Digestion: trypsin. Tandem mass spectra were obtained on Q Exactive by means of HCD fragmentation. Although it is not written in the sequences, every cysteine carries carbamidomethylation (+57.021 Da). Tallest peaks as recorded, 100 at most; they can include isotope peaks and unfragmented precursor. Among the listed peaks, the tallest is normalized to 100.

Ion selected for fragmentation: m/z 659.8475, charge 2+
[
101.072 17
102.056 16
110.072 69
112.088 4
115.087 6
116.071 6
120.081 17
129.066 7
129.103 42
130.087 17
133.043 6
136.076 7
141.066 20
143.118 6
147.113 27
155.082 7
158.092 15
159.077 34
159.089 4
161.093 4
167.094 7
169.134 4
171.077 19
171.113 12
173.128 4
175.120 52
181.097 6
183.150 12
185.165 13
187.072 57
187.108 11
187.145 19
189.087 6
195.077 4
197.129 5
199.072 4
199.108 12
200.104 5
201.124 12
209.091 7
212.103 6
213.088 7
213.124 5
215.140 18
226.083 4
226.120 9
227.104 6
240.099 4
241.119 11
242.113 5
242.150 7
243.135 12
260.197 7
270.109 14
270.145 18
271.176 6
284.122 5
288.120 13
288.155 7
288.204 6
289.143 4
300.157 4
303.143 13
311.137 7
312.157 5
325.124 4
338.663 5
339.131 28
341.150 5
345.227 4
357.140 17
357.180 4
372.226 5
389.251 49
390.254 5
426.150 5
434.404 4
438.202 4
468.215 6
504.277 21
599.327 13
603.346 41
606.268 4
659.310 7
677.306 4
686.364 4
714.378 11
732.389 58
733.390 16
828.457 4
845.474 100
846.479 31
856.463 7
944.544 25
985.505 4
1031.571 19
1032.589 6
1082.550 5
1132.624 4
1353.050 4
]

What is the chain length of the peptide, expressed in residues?
It contains 12 residues.

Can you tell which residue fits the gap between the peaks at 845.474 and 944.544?
The step is 99.070; valine (V) has residue mass 99.068 and matches it.

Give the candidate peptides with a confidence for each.
GETSVLEVDTLR (confident, 99%)

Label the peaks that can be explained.
845.474: y7, 732.389: y6, 187.072: b2, 175.120: y1, 389.251: y3, 603.346: y5, 159.077: a2, 846.479: y7 iso1, 944.544: y8, 504.277: y4, 1031.571: y9, 187.145: internal TL-CO, 171.077: internal TS-H2O, 215.140: internal TL, 270.145: internal TSV-H2O, 357.140: b4-H2O, 102.056: immonium E, 733.390: y6 iso1, 158.092: y1-NH3, 270.109: b3-H2O, 288.120: b3, 243.135: internal LE, 187.108: internal SV, 714.378: y6-H2O, 288.155: internal TSV, 189.087: internal TS, 288.204: y2, 271.176: y2-NH3, 197.129: internal TL-H2O, 372.226: y3-NH3, 390.254: y3 iso1, 112.088: immonium R-NH3, 1132.624: y10, 161.093: internal TS-CO

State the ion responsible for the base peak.
m/z 845.474 is y7: the last 7 residues (LEVDTLR), charge 1+.